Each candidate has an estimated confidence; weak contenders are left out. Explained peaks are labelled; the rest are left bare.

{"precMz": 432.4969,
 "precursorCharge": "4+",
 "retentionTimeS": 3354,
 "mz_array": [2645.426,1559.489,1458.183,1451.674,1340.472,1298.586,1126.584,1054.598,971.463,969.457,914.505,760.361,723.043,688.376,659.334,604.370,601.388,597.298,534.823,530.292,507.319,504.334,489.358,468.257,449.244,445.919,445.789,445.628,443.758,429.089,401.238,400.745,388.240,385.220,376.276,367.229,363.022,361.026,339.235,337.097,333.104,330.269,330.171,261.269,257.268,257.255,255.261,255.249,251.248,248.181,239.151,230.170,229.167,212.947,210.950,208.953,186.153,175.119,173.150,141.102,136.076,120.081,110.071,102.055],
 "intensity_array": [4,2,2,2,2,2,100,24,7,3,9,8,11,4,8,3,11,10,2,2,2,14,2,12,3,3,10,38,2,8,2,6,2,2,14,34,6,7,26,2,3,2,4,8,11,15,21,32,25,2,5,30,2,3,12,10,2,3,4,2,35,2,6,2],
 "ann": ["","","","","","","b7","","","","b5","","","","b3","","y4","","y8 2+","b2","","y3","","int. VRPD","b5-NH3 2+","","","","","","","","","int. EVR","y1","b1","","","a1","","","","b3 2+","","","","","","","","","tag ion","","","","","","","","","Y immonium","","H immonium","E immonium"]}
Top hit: [TMT6plex]-HYEVRPDPAGK[TMT6plex] (secure, 99%)
Formula: C72[13C]8H125N19[15N]2O21
Bonds covered: 7 of 10
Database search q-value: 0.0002
Precursor neutral mass: 1725.958 Da
Stretches of unproven order: V4-R5, P6-D7, A9-G10

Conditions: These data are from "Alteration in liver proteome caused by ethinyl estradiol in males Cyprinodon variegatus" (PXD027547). Organism of origin: Cyprinodon variegatus. The sample: run type: fraction series; material: liver; sex: male; TMT mix: 5 ethinyl estradiol 100 ng/L pools and 5 solvent control (DMSO) pools; time: 7 days exposure. The peptides result from digestion with trypsin. For these measurements the instrument was LTQ Orbitrap Elite.